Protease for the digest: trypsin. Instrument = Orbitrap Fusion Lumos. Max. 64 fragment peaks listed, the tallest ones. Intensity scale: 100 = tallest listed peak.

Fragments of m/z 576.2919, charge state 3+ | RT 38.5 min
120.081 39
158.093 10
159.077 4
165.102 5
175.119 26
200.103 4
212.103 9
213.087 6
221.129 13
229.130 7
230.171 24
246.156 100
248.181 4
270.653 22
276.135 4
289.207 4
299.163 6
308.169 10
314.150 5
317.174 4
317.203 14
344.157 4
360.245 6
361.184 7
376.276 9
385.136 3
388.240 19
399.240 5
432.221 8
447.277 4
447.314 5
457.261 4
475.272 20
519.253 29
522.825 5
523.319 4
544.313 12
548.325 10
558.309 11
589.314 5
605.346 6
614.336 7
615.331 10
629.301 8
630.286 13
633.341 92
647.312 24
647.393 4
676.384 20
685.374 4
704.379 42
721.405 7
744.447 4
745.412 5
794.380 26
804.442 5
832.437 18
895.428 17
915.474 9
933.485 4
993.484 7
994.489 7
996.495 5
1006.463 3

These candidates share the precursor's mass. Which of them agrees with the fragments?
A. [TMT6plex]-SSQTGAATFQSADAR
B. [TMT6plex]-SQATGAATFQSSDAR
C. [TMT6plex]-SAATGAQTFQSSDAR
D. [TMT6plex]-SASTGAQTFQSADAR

D fits best. Count of matched b and y ions: 12 for A, 5 for B, 5 for C and 15 for D.

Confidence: very high
Fragment matches:
Imm-F 120.081
y1-17 158.093
int(AS) 159.077
y1 175.119
int(AQ) 200.103
y2-17 229.130
intact tag 230.171
y2 246.156
int(FQ) 276.135
a1 289.207
b1 317.203
y3-17 344.157
a2 360.245
y3 361.184
b2 388.240
y4 432.221
a3 447.277
b3-18 457.261
b3 475.272
y5 519.253
b4-18 558.309
a5 605.346
b5-18 615.331
y6-18 629.301
y6-17 630.286
b5 633.341
y6 647.312
a6 676.384
b6 704.379
y7 794.380
a7 804.442
b7 832.437
y8 895.428
b8-18 915.474
b8 933.485
y9-17 1006.463